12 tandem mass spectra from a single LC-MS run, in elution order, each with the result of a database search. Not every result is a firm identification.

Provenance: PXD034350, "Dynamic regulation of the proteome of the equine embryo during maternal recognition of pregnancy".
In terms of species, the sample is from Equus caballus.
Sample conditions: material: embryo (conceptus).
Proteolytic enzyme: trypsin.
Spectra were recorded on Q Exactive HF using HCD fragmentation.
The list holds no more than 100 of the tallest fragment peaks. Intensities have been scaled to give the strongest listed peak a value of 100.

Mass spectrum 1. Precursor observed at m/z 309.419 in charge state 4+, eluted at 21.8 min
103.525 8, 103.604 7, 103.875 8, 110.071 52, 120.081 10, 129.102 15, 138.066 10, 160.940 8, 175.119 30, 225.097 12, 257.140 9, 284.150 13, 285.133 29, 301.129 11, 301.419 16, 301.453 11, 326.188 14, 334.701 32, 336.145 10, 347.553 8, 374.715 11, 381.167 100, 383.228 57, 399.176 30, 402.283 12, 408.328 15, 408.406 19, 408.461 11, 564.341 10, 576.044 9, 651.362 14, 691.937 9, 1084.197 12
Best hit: HFNAPSHIRR
Confidence: 90%
Chemical formula: C54H83N21O13 | Calculated mass: 1233.6479 Da | Explained intensity: 66% | Protein: Ribosomal protein L26 (RPL26, A0A9L0TE82) | Protein positions: 90-99 | Organism: Equus caballus | Neutral mass: 1233.647 Da
Ion assignments:
m/z 110.071: imm H
m/z 120.081: imm F
m/z 175.119: y_1
m/z 225.097: int SH
m/z 257.140: a_2
m/z 285.133: b_2
m/z 326.188: y_5-NH3++
m/z 334.701: y_5++
m/z 374.715: y_6-NH3++
m/z 381.167: b_3-H2O
m/z 383.228: y_6++
m/z 399.176: b_3
m/z 564.341: y_4-NH3
m/z 651.362: y_5-NH3

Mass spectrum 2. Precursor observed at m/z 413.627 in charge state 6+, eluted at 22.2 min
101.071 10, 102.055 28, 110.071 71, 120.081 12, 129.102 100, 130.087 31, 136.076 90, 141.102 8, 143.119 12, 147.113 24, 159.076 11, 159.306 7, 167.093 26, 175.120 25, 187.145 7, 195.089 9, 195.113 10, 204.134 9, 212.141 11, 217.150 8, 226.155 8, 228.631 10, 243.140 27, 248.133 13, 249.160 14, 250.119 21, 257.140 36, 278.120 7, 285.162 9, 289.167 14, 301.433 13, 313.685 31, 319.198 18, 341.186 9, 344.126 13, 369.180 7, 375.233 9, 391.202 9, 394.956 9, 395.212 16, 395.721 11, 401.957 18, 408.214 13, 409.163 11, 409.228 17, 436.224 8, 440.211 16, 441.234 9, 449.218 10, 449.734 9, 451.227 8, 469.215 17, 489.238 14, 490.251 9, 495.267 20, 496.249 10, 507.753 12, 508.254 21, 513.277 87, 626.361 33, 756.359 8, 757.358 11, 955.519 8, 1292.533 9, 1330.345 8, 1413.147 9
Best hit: unassigned
Neutral mass: 2475.718 Da

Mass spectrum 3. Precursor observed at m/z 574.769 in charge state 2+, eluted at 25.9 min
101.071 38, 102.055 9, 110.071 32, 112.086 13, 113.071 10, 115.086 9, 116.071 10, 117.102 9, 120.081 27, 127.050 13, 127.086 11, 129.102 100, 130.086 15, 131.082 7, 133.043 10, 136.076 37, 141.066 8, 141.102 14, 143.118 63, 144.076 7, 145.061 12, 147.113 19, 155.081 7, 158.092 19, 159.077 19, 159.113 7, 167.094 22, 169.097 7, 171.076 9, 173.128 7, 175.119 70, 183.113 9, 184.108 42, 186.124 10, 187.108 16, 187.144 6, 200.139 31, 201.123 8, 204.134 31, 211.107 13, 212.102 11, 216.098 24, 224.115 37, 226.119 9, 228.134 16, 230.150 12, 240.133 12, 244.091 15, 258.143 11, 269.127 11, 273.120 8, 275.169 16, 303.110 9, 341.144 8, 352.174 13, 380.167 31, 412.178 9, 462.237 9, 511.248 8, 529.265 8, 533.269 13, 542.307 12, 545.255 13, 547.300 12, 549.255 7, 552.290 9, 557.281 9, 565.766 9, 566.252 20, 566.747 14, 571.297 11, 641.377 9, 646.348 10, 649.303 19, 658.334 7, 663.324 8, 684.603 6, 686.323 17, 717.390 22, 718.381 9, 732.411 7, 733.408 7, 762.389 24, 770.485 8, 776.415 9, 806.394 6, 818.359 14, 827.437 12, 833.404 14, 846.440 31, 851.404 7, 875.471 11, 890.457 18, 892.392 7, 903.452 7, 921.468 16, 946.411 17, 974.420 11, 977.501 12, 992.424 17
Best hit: none found
Neutral mass: 1147.523 Da

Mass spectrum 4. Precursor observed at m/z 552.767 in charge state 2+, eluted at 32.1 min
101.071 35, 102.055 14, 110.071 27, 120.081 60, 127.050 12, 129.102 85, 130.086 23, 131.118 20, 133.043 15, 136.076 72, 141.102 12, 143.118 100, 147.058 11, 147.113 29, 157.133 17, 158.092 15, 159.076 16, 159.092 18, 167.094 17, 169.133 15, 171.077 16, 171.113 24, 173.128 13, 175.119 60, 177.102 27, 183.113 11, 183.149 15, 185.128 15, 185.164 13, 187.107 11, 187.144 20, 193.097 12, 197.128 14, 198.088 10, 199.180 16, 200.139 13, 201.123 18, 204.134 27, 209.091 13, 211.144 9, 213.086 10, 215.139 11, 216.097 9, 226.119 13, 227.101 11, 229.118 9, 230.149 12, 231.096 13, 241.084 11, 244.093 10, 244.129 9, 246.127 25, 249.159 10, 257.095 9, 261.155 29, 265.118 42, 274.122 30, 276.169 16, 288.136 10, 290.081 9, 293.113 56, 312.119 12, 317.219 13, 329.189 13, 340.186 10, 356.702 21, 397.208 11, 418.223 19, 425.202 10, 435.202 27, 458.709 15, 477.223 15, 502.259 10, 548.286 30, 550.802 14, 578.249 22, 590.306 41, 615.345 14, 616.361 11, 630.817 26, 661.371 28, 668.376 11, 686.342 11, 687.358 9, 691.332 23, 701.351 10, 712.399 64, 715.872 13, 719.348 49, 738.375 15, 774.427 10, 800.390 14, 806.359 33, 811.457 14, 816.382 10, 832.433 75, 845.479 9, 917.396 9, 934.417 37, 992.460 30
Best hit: AVQDLC(cam)GWR
Confidence: 90%
Chemical formula: C47H73N15O14S | Calculated mass: 1103.5182 Da | Explained intensity: 20% | Protein: Protein RCC2 (RCC2, A0A3Q2GWN1) | Protein positions: 462-470 | Organism: Equus caballus | Neutral mass: 1103.519 Da
Ion assignments:
m/z 101.071: imm Q
m/z 133.043: imm C(cam)
m/z 143.118: a_2
m/z 158.092: y_1-NH3
m/z 159.092: imm W
m/z 171.113: b_2
m/z 175.119: y_1
m/z 418.223: y_3
m/z 458.709: y_7-H2O++
m/z 578.249: y_4
m/z 691.332: y_5
m/z 806.359: y_6
m/z 917.396: y_7-NH3
m/z 934.417: y_7

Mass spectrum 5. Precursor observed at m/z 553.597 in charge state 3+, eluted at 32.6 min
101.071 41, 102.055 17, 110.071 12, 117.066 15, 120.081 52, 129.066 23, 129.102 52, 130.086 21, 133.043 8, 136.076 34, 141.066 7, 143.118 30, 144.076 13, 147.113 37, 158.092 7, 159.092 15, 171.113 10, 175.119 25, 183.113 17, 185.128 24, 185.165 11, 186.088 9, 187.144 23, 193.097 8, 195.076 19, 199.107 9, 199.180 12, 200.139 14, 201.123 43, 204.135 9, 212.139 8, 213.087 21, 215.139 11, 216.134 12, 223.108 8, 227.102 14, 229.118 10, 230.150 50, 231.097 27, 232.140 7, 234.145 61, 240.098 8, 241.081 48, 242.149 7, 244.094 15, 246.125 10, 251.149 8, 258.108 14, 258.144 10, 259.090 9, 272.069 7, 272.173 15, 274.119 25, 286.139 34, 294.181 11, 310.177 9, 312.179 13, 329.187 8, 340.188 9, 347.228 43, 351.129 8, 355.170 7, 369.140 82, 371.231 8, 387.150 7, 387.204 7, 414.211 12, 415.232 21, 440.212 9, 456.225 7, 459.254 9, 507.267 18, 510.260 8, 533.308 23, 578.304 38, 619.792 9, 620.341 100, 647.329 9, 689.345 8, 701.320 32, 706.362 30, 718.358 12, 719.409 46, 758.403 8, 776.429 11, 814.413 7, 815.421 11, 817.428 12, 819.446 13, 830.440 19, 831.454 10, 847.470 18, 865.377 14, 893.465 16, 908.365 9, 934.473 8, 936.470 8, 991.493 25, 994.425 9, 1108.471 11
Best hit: none found
Neutral mass: 1657.769 Da

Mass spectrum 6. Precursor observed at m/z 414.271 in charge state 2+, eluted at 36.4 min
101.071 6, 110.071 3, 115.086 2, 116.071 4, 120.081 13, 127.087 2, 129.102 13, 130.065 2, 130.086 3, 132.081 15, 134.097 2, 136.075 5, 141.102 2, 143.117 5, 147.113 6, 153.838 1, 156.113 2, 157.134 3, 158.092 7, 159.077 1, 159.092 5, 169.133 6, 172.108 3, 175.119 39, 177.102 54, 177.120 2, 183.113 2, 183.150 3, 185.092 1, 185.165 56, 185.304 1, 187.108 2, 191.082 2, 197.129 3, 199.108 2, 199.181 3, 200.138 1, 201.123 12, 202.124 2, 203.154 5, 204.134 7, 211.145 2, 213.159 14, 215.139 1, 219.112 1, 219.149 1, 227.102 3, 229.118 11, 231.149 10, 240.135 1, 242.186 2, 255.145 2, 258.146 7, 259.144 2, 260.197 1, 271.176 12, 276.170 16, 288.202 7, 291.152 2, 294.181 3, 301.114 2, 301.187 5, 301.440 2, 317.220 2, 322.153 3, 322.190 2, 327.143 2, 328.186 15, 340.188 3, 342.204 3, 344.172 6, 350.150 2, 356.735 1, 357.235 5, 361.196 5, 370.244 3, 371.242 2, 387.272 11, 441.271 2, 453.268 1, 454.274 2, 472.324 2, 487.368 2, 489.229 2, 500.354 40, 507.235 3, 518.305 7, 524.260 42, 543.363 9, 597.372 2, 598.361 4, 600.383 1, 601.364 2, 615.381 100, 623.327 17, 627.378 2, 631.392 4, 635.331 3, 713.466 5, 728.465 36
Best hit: VLDLVLR
Confidence: 95%
Chemical formula: C38H70N10O10 | Calculated mass: 826.5276 Da | Explained intensity: 49% | Protein: Clustered mitochondria protein homolog (CLUH, A0A9L0RF78) | Protein positions: 987-993 | Organism: Equus caballus | Neutral mass: 826.527 Da
Ion assignments:
m/z 158.092: y_1-NH3
m/z 175.119: y_1
m/z 185.165: a_2
m/z 201.123: int LD-CO
m/z 202.124: int LD-CO M+1
m/z 213.159: b_2
m/z 229.118: int LD
m/z 271.176: y_2-NH3
m/z 288.202: y_2
m/z 328.186: b_3
m/z 342.204: int LDL
m/z 370.244: y_3-NH3
m/z 387.272: y_3
m/z 441.271: b_4
m/z 500.354: y_4
m/z 597.372: y_5-H2O
m/z 598.361: y_5-NH3
m/z 615.381: y_5
m/z 728.465: y_6

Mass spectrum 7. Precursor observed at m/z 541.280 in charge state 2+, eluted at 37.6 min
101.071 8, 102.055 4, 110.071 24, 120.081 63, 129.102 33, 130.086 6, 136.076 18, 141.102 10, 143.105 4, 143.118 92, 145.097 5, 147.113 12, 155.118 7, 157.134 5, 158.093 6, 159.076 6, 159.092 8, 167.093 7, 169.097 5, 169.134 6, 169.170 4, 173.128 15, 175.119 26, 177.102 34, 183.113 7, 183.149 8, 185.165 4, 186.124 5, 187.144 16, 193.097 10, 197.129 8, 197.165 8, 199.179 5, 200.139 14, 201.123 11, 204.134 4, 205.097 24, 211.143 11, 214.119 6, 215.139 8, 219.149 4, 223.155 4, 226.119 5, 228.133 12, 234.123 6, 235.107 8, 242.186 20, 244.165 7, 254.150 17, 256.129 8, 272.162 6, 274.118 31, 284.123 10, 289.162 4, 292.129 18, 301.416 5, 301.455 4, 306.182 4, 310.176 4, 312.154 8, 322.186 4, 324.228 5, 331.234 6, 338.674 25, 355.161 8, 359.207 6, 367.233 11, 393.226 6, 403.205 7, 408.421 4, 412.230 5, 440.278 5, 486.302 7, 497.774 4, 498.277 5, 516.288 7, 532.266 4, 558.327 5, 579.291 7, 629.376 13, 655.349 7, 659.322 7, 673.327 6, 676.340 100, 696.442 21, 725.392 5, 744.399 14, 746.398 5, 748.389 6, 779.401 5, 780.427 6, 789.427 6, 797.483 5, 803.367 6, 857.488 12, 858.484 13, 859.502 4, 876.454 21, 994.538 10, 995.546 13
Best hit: unknown
Neutral mass: 1080.545 Da

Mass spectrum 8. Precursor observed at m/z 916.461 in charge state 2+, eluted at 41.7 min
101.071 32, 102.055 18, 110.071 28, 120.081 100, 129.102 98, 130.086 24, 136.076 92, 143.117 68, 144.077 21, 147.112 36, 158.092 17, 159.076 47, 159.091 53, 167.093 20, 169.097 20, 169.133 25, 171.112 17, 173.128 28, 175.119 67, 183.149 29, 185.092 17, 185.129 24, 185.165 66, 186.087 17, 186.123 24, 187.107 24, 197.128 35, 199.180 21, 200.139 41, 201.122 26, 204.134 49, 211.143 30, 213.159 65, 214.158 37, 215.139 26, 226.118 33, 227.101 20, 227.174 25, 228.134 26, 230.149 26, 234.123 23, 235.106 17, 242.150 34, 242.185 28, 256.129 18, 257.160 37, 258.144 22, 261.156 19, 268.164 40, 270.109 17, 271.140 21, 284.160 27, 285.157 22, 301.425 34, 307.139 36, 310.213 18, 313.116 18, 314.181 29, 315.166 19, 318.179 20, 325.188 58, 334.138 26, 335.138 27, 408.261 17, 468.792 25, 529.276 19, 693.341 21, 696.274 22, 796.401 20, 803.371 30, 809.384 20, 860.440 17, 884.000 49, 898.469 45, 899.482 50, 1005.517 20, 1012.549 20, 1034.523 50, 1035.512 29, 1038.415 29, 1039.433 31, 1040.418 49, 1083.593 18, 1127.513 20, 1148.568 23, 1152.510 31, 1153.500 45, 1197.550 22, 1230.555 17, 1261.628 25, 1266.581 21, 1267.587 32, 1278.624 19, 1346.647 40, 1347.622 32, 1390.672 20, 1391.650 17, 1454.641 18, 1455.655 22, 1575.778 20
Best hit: none found
Neutral mass: 1830.907 Da

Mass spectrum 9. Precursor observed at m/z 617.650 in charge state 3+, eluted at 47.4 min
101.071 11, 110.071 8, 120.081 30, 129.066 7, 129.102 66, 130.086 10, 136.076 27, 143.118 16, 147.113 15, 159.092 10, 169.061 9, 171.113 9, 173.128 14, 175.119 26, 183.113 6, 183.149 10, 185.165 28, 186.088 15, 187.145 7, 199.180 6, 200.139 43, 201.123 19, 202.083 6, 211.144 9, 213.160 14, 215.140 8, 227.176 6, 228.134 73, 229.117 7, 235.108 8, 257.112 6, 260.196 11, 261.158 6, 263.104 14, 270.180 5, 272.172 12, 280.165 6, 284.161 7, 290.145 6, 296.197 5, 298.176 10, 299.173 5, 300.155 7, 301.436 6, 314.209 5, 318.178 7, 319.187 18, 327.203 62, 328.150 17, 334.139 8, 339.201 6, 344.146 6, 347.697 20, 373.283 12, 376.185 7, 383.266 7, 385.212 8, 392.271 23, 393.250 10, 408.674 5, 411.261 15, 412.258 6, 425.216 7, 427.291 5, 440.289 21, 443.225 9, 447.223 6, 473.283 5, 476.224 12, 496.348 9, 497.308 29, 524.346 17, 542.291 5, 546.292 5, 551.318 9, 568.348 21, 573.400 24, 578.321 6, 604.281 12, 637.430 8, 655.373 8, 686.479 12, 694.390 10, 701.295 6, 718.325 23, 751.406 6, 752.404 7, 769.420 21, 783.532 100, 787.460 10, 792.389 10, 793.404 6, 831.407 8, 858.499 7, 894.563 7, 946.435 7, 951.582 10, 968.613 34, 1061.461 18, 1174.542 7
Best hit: LVYSTLIDDLNQWDR
Confidence: 90%
Chemical formula: C83H127N21O27 | Calculated mass: 1849.9210 Da | Explained intensity: 16% | Protein: Uncharacterized protein (LOC102148236, A0A9L0RG39) | Protein positions: 154-168 | Organism: Equus caballus | Neutral mass: 1849.928 Da
Ion assignments:
m/z 101.071: imm Q
m/z 136.076: imm Y
m/z 159.092: imm W
m/z 175.119: y_1
m/z 185.165: a_2
m/z 213.160: b_2
m/z 290.145: y_2
m/z 476.224: y_3
m/z 546.292: b_5-H2O
m/z 604.281: y_4
m/z 701.295: y_5-NH3
m/z 718.325: y_5
m/z 831.407: y_6
m/z 946.435: y_7
m/z 1061.461: y_8
m/z 1174.542: y_9

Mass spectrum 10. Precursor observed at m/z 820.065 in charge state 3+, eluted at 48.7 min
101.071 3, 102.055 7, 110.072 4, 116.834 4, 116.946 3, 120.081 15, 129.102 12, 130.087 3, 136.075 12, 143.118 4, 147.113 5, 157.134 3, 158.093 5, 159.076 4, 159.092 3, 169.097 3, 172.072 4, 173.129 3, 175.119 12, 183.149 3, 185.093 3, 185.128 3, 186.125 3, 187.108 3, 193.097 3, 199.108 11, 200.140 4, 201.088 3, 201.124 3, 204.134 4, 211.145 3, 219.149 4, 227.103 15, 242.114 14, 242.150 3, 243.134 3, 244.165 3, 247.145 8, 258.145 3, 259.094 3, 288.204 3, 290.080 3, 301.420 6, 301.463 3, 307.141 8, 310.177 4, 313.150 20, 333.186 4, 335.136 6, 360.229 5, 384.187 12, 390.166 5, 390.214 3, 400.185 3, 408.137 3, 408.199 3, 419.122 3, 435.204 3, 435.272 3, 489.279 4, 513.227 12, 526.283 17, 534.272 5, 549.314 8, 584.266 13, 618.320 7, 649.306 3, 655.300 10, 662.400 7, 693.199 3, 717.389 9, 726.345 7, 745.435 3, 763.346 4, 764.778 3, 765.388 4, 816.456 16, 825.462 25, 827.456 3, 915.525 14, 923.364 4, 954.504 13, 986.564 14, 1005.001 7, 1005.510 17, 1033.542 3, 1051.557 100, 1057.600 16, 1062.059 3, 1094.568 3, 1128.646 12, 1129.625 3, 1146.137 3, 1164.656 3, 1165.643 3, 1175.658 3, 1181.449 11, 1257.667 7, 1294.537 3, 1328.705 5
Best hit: no peptide assigned
Neutral mass: 2457.173 Da

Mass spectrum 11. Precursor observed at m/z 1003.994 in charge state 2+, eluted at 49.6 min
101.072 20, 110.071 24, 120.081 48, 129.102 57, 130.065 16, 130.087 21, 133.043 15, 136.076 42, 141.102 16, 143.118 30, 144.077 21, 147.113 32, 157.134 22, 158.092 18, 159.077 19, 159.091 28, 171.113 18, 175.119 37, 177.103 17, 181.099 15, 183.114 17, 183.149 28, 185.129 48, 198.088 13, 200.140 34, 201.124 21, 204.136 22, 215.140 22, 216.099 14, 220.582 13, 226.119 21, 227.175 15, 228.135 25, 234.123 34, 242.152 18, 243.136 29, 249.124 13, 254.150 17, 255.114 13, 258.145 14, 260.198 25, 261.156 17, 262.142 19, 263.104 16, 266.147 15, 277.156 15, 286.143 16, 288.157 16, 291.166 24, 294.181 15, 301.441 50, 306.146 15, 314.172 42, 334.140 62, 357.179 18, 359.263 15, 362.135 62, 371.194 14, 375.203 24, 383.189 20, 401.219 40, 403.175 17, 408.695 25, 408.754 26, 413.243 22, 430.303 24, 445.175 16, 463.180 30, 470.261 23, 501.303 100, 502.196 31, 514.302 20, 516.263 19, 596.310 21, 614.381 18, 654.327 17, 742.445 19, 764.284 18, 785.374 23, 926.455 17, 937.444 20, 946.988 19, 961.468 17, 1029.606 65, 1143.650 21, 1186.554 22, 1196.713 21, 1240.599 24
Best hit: not identified
Neutral mass: 2005.973 Da

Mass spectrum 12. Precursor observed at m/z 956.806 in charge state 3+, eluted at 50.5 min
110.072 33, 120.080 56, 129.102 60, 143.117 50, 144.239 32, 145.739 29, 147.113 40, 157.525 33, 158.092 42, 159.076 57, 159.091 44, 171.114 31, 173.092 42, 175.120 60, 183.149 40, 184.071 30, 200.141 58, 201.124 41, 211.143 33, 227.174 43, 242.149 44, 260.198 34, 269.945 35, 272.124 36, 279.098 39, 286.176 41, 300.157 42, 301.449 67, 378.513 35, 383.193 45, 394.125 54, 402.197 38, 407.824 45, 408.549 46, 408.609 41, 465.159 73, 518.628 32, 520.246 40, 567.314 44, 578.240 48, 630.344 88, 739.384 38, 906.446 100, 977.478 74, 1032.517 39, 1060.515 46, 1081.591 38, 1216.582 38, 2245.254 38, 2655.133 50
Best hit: no confident match
Neutral mass: 2867.396 Da